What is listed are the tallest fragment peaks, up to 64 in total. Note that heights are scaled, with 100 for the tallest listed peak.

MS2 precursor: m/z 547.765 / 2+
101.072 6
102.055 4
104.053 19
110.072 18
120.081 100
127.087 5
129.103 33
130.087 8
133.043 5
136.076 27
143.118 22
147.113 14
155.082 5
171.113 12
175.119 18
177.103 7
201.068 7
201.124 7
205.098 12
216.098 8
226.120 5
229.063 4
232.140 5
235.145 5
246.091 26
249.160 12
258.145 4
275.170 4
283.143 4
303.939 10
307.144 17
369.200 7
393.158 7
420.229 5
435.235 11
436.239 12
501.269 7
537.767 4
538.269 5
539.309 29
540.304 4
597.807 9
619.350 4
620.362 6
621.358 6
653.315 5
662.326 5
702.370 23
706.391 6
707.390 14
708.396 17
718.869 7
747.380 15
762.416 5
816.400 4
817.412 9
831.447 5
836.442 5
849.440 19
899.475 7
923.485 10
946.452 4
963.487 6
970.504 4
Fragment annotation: y1 +R 175.119, y2 +G 232.140, y3 +H 369.200, y5 +GL 539.309, y6 +Y 702.370, y7 +F 849.440, y8 +N 963.487, b2 +MN 246.091, b3 +F 393.158, y8-17 946.452, b2-17 229.063, GL-28 internal 143.118, GL internal 171.113, M immonium 104.053, H immonium 110.072, F immonium 120.081, Y immonium 136.076
Best candidate: MNFYGLHGR
Est. probability: 99%
Other candidates: -
Molecular formula: C49H71N15O12S
Theoretical neutral mass: 1093.5127 Da
Cleavages seen: 7 of 8
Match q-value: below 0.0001
Measured neutral mass: 1093.515 Da
Order taken from the database: G5-L6

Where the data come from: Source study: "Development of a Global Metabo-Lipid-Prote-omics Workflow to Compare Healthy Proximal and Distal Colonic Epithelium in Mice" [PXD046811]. Sampled organism(s): Mus musculus. The protease used was trypsin. Recorded with HCD fragmentation (instrument: Q Exactive HF-X).